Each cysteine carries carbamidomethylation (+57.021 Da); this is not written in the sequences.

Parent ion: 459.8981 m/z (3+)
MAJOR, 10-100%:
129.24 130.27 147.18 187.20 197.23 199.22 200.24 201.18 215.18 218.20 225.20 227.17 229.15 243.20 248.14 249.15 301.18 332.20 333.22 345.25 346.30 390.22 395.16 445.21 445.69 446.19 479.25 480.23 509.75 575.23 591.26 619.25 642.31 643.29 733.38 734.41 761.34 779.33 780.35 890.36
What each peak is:
147.18,y1
218.20,y2
332.20,y3
479.25,y4
642.31,y5
779.33,y6
390.22,y6++
575.23,y9++
229.15,b2
509.75,y8-H2O++
201.18,a2
480.23,y4 isotope
643.29,y5 isotope
Proposed sequence: VELEQHYFNAK (99%)
Mods: none
Elemental formula: C63H92N16O19
Share of listed intensity explained: 42%
Bond coverage: 7 of 10
From protein: UDP-sulfoquinovose synthase (Tery_0398, Q119G0)
Organism: Trichodesmium erythraeum
Precursor neutral mass: 1376.672 Da

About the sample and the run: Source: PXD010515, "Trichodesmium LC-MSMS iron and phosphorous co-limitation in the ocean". Species of origin: Trichodesmium erythraeum IMS101. Sample details: strain: IMS101. The protease here was trypsin. These spectra were measured on Orbitrap Fusion. Low-resolution MS/MS; allow 0.5 m/z on fragment masses.